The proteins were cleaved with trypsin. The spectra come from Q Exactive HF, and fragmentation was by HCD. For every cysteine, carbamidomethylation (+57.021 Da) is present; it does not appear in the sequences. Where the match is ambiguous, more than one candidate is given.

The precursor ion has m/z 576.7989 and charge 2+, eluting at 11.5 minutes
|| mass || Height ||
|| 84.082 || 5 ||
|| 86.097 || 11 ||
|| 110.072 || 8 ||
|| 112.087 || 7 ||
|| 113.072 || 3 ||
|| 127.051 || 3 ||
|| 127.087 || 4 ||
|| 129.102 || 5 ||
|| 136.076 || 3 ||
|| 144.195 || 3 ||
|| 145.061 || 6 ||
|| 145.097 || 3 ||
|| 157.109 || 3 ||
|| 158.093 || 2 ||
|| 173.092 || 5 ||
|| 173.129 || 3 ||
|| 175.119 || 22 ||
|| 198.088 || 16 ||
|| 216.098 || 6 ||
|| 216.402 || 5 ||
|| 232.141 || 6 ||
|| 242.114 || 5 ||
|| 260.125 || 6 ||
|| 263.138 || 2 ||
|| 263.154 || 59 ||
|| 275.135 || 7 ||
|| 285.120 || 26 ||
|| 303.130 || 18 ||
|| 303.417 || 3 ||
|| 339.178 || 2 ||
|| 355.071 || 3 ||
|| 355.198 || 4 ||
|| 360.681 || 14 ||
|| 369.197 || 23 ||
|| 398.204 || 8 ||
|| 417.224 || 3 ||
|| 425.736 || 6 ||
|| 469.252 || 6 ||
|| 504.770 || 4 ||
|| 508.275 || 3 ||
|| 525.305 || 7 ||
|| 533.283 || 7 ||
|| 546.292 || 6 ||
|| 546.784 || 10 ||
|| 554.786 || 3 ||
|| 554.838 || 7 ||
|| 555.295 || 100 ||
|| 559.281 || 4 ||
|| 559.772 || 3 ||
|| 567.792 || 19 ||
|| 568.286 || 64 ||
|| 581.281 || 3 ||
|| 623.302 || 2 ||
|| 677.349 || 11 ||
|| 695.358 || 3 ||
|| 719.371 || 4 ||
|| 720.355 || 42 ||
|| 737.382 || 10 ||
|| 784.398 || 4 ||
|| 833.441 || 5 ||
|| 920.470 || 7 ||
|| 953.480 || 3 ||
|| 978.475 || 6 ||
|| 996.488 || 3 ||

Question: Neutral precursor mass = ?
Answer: 1151.583 Da; that is (m/z − 1.00728) times 2.

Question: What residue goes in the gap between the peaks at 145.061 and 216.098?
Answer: Taking the difference yields 71.037, in agreement with alanine (A), residue mass 71.037.

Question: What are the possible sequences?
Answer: [Carbamyl]-TASLPDRHGR (confidence 90%)

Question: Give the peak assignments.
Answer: imm. L/I (86.097) | imm. H (110.072) | imm. R-NH3 (112.087) | b1 (145.061) | y1-H2O (157.109) | y1-NH3 (158.093) | y1 (175.119) | b2-H2O (198.088) | b2 (216.098) | y2 (232.141) | a3 (275.135) | b3-H2O (285.120) | b3 (303.130) | y6-NH3(2+) (360.681) | y3 (369.197) | b4-H2O (398.204) | y7-NH3(2+) (417.224) | y7(2+) (425.736) | y8(2+) (469.252) | y9(2+) (504.770) | y4-NH3 (508.275) | y4 (525.305) | prec-H2O(2+) (567.792) | prec-NH3(2+) (568.286) | y5-NH3 (623.302) | y6-H2O (719.371) | y6-NH3 (720.355) | y6 (737.382) | b7 (784.398) | y7-NH3 (833.441) | y8-NH3 (920.470) | b9 (978.475)

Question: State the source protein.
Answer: Tryptophan synthase beta chain (trpB, A0A0S4KUQ1), residues 2 to 11.

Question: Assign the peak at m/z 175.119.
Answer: Peak m/z 175.119 -> y1: the last residue (R), charge 1+.

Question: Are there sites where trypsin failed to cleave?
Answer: It contains 1, located after R7.